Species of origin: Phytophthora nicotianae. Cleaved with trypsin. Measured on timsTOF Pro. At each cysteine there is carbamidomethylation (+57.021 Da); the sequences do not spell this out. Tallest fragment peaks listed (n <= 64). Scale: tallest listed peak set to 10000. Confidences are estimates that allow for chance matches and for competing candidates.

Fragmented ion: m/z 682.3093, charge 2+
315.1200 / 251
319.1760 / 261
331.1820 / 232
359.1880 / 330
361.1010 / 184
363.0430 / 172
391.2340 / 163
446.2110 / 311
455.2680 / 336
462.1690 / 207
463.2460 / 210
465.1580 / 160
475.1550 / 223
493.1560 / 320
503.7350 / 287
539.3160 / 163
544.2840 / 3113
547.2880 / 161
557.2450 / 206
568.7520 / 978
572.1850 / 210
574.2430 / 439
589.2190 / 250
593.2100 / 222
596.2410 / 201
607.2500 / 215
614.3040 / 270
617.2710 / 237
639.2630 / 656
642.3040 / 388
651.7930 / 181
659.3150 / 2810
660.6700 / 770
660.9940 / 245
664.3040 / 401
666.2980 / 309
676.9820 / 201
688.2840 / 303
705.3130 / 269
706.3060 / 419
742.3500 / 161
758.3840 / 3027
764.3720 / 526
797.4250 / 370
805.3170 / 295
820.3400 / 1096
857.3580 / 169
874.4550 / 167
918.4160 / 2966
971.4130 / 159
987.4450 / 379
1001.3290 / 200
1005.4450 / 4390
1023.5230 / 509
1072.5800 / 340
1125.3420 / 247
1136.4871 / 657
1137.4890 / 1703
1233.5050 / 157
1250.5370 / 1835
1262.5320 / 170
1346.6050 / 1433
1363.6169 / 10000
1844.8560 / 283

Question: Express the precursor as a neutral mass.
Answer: The neutral mass is 1362.604 Da, from (m/z − 1.00728) × 2.

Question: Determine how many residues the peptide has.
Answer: 12 residues.

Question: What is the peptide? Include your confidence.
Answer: INMSCVDPQSGR
Assignment confidence: 99%
Other contenders: none

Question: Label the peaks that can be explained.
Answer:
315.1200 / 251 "?"
319.1760 / 261 "y3"
331.1820 / 232 "a3"
359.1880 / 330 "?"
361.1010 / 184 "?"
363.0430 / 172 "?"
391.2340 / 163 "?"
446.2110 / 311 "b4"
455.2680 / 336 "?"
462.1690 / 207 "int(SCVD)"
463.2460 / 210 "?"
465.1580 / 160 "?"
475.1550 / 223 "?"
493.1560 / 320 "int(NMSC)"
503.7350 / 287 "?"
539.3160 / 163 "?"
544.2840 / 3113 "y5"
547.2880 / 161 "?"
557.2450 / 206 "?"
568.7520 / 978 "y10^2+"
572.1850 / 210 "?"
574.2430 / 439 "?"
589.2190 / 250 "b5-17"
593.2100 / 222 "?"
596.2410 / 201 "?"
607.2500 / 215 "?"
614.3040 / 270 "?"
617.2710 / 237 "?"
639.2630 / 656 "?"
642.3040 / 388 "?"
651.7930 / 181 "?"
659.3150 / 2810 "y6"
660.6700 / 770 "?"
660.9940 / 245 "?"
664.3040 / 401 "?"
666.2980 / 309 "?"
676.9820 / 201 "?"
688.2840 / 303 "b6-17"
705.3130 / 269 "b6"
706.3060 / 419 "?"
742.3500 / 161 "?"
758.3840 / 3027 "y7"
764.3720 / 526 "?"
797.4250 / 370 "?"
805.3170 / 295 "?"
820.3400 / 1096 "b7"
857.3580 / 169 "?"
874.4550 / 167 "?"
918.4160 / 2966 "y8"
971.4130 / 159 "?"
987.4450 / 379 "y9-18"
1001.3290 / 200 "?"
1005.4450 / 4390 "y9"
1023.5230 / 509 "?"
1072.5800 / 340 "?"
1125.3420 / 247 "?"
1136.4871 / 657 "y10"
1137.4890 / 1703 "?"
1233.5050 / 157 "y11-17"
1250.5370 / 1835 "y11"
1262.5320 / 170 "?"
1346.6050 / 1433 "?"
1363.6169 / 10000 "p"
1844.8560 / 283 "?"

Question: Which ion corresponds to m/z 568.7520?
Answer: The annotation at m/z 568.7520 is y10^2+, which stands for the last 10 residues (MSCVDPQSGR), charge 2+.

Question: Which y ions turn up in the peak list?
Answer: y3, y5, y6, y7, y8, y9, y10 and y11.

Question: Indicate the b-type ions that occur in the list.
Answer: b4, b6 and b7.

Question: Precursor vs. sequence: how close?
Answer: Computed m/z 682.3083, giving +1.5 ppm error.